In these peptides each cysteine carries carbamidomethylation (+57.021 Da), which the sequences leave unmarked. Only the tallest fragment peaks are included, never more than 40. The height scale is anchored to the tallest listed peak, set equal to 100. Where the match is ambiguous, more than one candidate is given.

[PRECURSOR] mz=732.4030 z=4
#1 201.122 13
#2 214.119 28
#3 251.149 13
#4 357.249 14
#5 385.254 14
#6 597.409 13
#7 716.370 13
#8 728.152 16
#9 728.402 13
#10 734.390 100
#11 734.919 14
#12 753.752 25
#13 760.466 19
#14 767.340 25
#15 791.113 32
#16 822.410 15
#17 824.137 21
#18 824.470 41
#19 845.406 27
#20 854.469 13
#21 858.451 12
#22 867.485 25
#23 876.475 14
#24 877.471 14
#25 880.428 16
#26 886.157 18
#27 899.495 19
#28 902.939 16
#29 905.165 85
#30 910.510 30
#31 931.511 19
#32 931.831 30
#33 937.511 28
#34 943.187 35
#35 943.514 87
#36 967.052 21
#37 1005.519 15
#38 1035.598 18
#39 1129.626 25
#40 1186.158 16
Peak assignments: y3 +PIR = 385.254 | y5 +VL = 597.409 | y6 +Y = 760.466 | y15 2+ = 910.510 | y16 2+ +I = 967.052 | y17 2+ +H = 1035.598 | y19 2+ +ST = 1129.626 | y20 2+ +L = 1186.158 | y20 3+ = 791.113 | y21 3+ +V = 824.137 | y23 3+ +GE = 886.157 | y24 3+ +G = 905.165 | y25 3+ +N = 943.187 | b2 +VN = 214.119 | prec-NH3 4+ = 728.152 | prec-NH3 4+ 13C = 728.402 | y21 3+ 13C = 824.470 | y25 3+ 13C = 943.514
Ranking: {"VNGGEVLSTHIIARPHENLEYVLPIR": 0.90}
Modified residues: none
Calculated monoisotopic mass: 2925.5825 Da
Mass error: +0.1 ppm
Share of listed intensity explained: 53%
Bond coverage: 12 of 25
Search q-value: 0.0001
Source protein: Carboxysome shell protein CcmK2 (ccmK2, P72761)
Protein positions: 67-92
Observed mass: 2925.583 Da
Order not shown by the fragments: G4-E5, S8-T9, I12-E20, V22-L23, P24-R26

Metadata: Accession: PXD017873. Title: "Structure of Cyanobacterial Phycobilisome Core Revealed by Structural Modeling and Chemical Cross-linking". The sample derives from Synechocystis sp. PCC 6803 substr. GT-S. Conditions of this sample: treatment: BS3 chemical cross-linking. Peptides were generated by digestion with trypsin. Instrument used: Q Exactive HF.